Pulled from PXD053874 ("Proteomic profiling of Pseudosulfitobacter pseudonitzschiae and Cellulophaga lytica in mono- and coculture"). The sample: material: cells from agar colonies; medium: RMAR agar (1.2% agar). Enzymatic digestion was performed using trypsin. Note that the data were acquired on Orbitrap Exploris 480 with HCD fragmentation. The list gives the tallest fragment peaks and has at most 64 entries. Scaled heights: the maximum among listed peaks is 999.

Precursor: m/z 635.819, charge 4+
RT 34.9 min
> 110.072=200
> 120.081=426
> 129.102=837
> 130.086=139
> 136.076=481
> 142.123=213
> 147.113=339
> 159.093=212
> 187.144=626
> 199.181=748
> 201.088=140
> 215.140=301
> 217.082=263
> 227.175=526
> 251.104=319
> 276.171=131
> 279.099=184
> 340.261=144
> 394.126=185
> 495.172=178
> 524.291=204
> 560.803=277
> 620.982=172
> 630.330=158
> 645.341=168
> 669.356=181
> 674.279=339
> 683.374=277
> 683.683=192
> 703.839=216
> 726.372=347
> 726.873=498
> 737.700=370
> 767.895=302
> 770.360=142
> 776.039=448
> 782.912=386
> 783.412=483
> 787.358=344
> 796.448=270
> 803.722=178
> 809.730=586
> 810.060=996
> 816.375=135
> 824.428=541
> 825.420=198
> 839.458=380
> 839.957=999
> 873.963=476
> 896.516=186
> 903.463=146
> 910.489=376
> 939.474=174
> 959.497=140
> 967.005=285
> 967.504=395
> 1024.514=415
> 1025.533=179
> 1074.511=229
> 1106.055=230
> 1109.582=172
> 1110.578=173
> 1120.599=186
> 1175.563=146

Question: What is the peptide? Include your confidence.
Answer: ITDYDWVLKDEDHNLFNFKK
Probability correct: 99%

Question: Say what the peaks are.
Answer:
y1 147.113
y8 2+ 524.291
y11 2+ 703.839
y12 2+ 767.895
y13 2+ 824.428
y14 2+ 873.963
y15 2+ 967.005
y16 2+ 1024.514
y17 2+ 1106.055
y17 3+ 737.700
y18 3+ 776.039
y19 3+ 809.730
b2 215.140
y1-H2O 129.102
y1-NH3 130.086
a2 187.144
internal DYD 394.126
internal TDYD 495.172
imm H 110.072
imm F 120.081
imm Y 136.076
imm W 159.093
y19 3+ 13C 810.060
y15 2+ 13C 967.504

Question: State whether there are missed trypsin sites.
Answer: 2, after K9 and K19.